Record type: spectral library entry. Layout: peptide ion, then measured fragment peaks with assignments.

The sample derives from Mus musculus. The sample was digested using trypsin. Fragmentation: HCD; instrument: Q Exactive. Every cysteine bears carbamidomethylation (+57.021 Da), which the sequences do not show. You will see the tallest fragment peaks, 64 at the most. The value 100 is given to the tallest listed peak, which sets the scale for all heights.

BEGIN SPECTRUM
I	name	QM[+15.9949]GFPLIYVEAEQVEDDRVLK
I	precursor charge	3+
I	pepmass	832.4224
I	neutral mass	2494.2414
#m/e, Height [%], Ion
183.149, 32, int PL-CO
195.076, 28, 
201.087, 11, int EA
201.123, 10, int VE-CO
211.143, 44, int PL
229.118, 9, int VE
235.144, 14, 
252.098, 16, 
259.074, 45, b2-NH3
260.197, 14, y2
276.100, 14, b2
286.139, 32, 
316.095, 88, b3-NH3
324.227, 22, int PLI
434.187, 9, 
435.169, 43, 
462.179, 17, b4-H2O
463.164, 24, b4-NH3
474.735, 12, 
480.191, 14, b4
487.288, 15, int PLIY
515.366, 19, y4
524.269, 10, 
586.359, 10, int PLIYV
630.392, 26, y5
634.318, 14, 
672.314, 18, b6-H2O
673.027, 9, 
716.398, 13, 
745.420, 16, y6
765.397, 9, y13 2+
778.958, 12, 
785.402, 25, b7-H2O
803.408, 19, b7
805.422, 22, 
823.939, 12, 
826.417, 45, p-H2O 3+
846.925, 32, y14 2+
847.427, 38, y14 2+ isotope
874.464, 33, y7
903.473, 27, y15 2+
903.963, 26, 
915.503, 14, 
917.485, 11, 
948.468, 15, b8-H2O
949.466, 16, b8-NH3
960.504, 11, 
966.472, 14, b8
973.524, 28, y8
1008.539, 100, y17 2+
1041.541, 10, 
1084.579, 20, y9-NH3
1085.553, 10, 
1101.585, 20, y9
1110.577, 19, y19 2+
1212.615, 9, y10-H2O
1230.646, 23, y10
1231.625, 16, 
1267.627, 76, 
1301.671, 30, y11
1412.703, 12, y12-H2O
1430.720, 35, y12
1529.782, 16, y13
1692.831, 20, y14
END SPECTRUM
Confidence: 0.99

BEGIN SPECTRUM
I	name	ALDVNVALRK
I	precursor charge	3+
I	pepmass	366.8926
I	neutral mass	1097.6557
#m/e, Height [%], Ion
84.081, 4, imm. K-NH3
86.078, 1, 
86.097, 100, imm. L/I
86.118, 1, 
87.056, 4, imm. N
88.040, 3, imm. D
88.076, 2, 
91.784, 3, 
120.081, 15, 
127.087, 2, 
129.102, 5, y1-H2O
130.086, 3, y1-NH3
141.102, 1, 
142.086, 2, 
143.118, 1, 
147.113, 7, y1
157.120, 1, 
157.133, 39, a2
169.097, 3, 
175.119, 2, 
183.113, 1, 
185.128, 7, b2
186.123, 6, int VN-CO
187.108, 37, int DV-CO
187.144, 2, 
201.123, 3, int LD-CO
214.119, 9, int VN
215.102, 9, int DV
219.149, 1, 
229.118, 4, int LD
233.164, 16, 
260.197, 2, 
261.159, 6, 
288.203, 1, 
293.704, 1, y5 2+
299.206, 4, 
300.156, 2, b3
303.215, 1, y2
311.134, 1, 
317.217, 2, 
328.218, 1, 
329.145, 8, int DVN
342.215, 1, y6-NH3 2+
350.727, 4, y6 2+
359.239, 5, 
361.187, 2, 
374.239, 8, 
400.215, 1, 
400.262, 2, y7 2+
416.298, 5, y3
446.277, 2, 
457.773, 6, y8 2+
473.308, 19, 
474.318, 4, 
487.335, 19, y4
514.315, 1, y9 2+
517.336, 1, 
572.348, 4, 
586.402, 8, y5
620.375, 18, 
683.417, 3, y6-NH3
700.445, 15, y6
711.415, 1, 
799.519, 2, y7
END SPECTRUM
Confidence: 0.99